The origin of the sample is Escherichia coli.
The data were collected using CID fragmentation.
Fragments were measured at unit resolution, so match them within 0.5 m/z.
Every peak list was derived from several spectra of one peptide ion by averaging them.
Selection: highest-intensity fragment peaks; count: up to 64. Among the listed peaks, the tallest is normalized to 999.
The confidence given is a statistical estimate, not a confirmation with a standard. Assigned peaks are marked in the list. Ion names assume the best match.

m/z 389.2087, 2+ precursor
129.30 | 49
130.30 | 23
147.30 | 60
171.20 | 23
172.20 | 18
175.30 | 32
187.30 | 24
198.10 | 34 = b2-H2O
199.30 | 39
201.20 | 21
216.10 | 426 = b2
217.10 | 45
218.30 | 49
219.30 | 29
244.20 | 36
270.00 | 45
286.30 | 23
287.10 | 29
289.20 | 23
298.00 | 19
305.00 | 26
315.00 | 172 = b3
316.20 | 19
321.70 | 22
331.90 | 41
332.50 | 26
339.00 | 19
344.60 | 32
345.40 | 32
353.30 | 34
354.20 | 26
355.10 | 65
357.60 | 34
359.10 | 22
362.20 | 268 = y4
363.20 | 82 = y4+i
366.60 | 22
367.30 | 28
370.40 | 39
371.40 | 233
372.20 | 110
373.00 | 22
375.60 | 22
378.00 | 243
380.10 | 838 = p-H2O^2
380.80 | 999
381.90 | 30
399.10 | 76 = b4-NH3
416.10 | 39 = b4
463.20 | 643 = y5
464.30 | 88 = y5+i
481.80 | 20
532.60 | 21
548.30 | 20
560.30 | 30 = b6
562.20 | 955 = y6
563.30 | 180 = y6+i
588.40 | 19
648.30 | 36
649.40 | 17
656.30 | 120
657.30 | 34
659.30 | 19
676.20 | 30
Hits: {"TNVTGSAK": "firm, 99%"}
Modifications: none; Molecular formula: C31H56N10O13; Share of listed intensity explained: 56%; Cleavages seen: 4 of 7; From protein: Methionine synthase (metH, P13009); Position in protein: 363-370; Stretches of unproven order: T1-N2, G5-S6, A7-K8